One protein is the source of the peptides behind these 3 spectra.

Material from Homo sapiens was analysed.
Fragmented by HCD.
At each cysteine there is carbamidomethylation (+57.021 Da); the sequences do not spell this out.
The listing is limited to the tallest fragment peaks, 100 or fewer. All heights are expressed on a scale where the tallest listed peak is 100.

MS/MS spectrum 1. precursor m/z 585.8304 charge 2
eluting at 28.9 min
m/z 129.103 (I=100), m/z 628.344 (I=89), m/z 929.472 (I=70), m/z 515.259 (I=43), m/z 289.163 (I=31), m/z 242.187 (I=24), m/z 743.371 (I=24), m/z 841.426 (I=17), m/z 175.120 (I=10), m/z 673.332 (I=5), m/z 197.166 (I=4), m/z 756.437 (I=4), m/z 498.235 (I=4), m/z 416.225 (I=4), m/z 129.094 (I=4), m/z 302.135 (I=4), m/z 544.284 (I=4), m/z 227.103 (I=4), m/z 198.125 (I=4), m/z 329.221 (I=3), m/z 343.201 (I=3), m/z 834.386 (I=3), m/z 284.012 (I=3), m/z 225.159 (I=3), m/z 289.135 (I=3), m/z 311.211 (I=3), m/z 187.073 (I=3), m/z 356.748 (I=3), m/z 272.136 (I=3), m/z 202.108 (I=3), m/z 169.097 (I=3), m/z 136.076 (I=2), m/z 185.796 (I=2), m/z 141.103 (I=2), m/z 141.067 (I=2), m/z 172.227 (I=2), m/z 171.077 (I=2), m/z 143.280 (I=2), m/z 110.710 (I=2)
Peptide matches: {"LKSVDIPENR": "confident, 98%"}
Assignments:
y1: 175.120
b2-NH3: 225.159
internal-PE: 227.103
b2: 242.187
y2-NH3: 272.136
y2: 289.163
internal-SVD: 302.135
b3-H2O: 311.211
b3: 329.221
y4-NH3: 498.235
y4: 515.259
y5: 628.344
y6: 743.371
y8: 929.472

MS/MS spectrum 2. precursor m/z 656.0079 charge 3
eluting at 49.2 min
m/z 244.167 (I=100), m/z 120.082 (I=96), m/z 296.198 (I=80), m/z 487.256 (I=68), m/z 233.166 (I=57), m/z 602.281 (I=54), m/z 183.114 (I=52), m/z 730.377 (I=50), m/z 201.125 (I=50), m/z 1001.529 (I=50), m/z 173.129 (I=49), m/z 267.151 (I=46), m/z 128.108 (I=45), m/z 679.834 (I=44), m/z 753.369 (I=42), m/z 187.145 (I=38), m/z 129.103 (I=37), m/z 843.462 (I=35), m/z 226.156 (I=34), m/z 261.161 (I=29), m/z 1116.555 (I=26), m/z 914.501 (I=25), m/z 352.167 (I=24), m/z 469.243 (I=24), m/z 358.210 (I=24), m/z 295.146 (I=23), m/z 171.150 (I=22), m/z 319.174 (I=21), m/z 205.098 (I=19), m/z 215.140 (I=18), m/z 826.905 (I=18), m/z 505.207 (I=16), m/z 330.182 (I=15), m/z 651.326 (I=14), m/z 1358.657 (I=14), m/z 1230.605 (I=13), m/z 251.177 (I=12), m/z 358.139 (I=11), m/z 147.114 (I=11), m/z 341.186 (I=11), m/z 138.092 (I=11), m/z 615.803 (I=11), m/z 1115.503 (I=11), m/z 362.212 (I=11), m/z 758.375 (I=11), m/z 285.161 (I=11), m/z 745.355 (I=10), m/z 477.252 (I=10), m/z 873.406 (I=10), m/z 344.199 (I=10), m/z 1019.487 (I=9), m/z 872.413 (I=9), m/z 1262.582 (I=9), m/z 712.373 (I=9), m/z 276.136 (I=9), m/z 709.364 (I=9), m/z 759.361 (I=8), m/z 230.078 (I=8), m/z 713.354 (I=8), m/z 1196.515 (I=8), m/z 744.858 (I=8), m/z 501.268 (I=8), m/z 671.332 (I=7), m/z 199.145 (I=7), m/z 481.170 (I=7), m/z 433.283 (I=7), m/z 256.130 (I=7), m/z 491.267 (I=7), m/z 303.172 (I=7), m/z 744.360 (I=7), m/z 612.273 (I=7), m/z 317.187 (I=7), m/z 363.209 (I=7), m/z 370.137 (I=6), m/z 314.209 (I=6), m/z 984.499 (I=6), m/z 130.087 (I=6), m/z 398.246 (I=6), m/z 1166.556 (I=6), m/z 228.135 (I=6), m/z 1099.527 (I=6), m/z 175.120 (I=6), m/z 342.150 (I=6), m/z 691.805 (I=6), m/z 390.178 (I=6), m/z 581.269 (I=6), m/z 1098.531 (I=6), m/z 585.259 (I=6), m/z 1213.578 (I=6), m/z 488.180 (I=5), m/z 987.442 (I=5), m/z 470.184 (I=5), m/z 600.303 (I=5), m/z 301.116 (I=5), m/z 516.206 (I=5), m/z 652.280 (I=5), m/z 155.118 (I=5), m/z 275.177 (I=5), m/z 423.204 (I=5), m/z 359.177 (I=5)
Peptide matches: {"VTIFFGANDSALKDENPK": "probable, 90%"}
Assignments:
immonium F: 120.082
y1-H2O: 129.103
y1-NH3: 130.087
y1: 147.114
a2: 173.129
b2-H2O: 183.114
internal-TI-CO: 187.145
b2: 201.125
internal-FG: 205.098
internal-TI: 215.140
y2-H2O: 226.156
internal-ND: 230.078
internal-IF-CO: 233.166
y2: 244.167
internal-IF: 261.161
internal-FF-CO: 267.151
internal-FGA: 276.136
internal-FF: 295.146
b3-H2O: 296.198
internal-AND: 301.116
b3: 314.209
y3-NH3: 341.186
internal-TIF-H2O: 344.199
internal-FFG: 352.167
internal-GAND: 358.139
y3: 358.210
internal-TIF: 362.212
internal-FGAN: 390.178
internal-FFGA: 423.204
y4-H2O: 469.243
y4: 487.256
y9++: 501.268
y5-NH3: 585.259
y5: 602.281
y11++: 615.803
y12++: 651.326
y13++: 679.834
y6-H2O: 712.373
y6-NH3: 713.354
y6: 730.377
y14-H2O++: 744.360
y14-NH3++: 744.858
y14-NH3++ isotope: 745.355
y14++: 753.369
y15++: 826.905
y7: 843.462
y8: 914.501
y9-NH3: 984.499
y9: 1001.529
y10-NH3: 1099.527
y10: 1116.555
y11-NH3: 1213.578
y11: 1230.605
y13: 1358.657

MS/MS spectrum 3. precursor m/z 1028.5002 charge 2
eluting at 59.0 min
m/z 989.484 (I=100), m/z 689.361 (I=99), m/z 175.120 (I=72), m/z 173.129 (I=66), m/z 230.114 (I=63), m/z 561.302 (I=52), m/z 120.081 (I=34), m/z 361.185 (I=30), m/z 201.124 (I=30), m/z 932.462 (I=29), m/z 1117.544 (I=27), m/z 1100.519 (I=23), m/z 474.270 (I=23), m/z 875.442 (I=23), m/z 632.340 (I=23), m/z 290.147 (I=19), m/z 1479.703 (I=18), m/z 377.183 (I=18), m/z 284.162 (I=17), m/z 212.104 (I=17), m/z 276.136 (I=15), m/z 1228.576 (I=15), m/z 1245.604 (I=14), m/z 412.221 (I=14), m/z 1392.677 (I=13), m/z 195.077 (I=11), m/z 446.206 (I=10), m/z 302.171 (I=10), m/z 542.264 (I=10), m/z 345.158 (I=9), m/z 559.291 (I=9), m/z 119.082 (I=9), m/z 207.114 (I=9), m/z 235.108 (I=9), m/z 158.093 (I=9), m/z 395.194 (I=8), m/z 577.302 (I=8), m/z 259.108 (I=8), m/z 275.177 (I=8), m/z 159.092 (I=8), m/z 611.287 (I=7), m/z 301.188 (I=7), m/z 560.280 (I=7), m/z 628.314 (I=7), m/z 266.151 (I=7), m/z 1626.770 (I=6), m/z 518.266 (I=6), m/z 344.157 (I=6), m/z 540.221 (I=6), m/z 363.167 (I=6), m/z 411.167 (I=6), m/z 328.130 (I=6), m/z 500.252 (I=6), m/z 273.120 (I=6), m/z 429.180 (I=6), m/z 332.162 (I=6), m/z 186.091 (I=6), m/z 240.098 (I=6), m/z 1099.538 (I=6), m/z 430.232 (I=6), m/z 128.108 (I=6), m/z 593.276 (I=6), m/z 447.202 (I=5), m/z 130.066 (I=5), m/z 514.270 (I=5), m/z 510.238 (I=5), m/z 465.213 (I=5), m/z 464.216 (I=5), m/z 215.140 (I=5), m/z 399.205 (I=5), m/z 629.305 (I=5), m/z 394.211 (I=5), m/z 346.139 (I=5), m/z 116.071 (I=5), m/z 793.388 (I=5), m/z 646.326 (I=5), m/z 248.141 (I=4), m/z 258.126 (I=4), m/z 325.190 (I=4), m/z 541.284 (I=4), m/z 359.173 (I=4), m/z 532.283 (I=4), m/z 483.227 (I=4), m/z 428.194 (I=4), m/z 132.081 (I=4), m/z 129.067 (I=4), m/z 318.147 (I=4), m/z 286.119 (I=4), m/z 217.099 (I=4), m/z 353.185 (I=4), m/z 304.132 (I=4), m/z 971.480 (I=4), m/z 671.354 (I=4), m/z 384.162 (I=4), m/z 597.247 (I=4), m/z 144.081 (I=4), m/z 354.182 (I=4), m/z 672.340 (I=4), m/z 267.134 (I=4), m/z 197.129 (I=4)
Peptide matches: {"SITQFSFQQGGWGASLADR": "confident, 99%"}
Assignments:
immonium F: 120.081
internal-GA: 129.067
y1-NH3: 158.093
immonium W: 159.092
a2: 173.129
y1: 175.120
internal-IT-H2O: 197.129
b2: 201.124
internal-FS-CO: 207.114
internal-TQ-H2O: 212.104
internal-IT: 215.140
internal-FS-H2O: 217.099
internal-TQ: 230.114
internal-FS: 235.108
internal-QF-CO: 248.141
y2-NH3: 273.120
internal-QF: 276.136
b3-H2O: 284.162
y2: 290.147
b3: 302.171
y3-NH3: 344.157
internal-QFS-H2O: 345.158
internal-TQF-H2O: 359.173
y3: 361.185
internal-QFS: 363.167
internal-TQF: 377.183
b4-H2O: 412.221
b4: 430.232
internal-TQFS: 464.216
y4: 474.270
internal-QFSF: 510.238
b5-H2O: 559.291
b5-NH3: 560.280
y5: 561.302
b5: 577.302
y6: 632.340
b6-H2O: 646.326
y7-H2O: 671.354
y7-NH3: 672.340
y7: 689.361
b7-H2O: 793.388
y8: 875.442
y9: 932.462
y10-H2O: 971.480
y10: 989.484
y11-H2O: 1099.538
y11-NH3: 1100.519
y11: 1117.544
y12-NH3: 1228.576
y12: 1245.604
y13: 1392.677
y14: 1479.703
y15: 1626.770

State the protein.
Isoamyl acetate-hydrolyzing esterase 1 homolog (IAH1, Q2TAA2).

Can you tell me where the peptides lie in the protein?
SITQFSFQQGGWGASLADR (24-42), VTIFFGANDSALKDENPK (82-99), LKSVDIPENR (118-127).

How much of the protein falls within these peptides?
Covered: 47 of 248 residues = 19%.